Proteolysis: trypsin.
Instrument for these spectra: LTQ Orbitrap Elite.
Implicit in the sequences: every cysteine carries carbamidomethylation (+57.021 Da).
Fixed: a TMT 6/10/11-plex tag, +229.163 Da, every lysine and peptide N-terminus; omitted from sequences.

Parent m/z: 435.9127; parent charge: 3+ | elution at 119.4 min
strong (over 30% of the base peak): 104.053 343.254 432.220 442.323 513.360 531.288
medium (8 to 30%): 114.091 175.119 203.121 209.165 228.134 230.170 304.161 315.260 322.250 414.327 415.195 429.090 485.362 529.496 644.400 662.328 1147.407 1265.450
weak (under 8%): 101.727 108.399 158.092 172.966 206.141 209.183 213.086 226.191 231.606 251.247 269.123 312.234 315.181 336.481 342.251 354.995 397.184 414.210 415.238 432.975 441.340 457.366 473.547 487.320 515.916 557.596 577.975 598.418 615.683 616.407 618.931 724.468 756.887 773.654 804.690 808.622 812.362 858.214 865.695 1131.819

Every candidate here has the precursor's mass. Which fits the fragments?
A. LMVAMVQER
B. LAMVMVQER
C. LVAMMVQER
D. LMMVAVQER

Answer: C
b and y ions matched: 7 for A, 7 for B, 10 for C and 5 for D.

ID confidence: 0.99
Peak labels:
ion	m/z
immonium M	104.053
y1-17	158.092
y1	175.119
internal VQ	228.134
tag ion	230.170
y2	304.161
a1	315.260
b1	343.254
y6^2	397.184
y3-18	414.210
a2	414.327
y3-17	415.195
y3	432.220
b2	442.323
a3	485.362
b3	513.360
y4	531.288
a4	616.407
b4	644.400
y5	662.328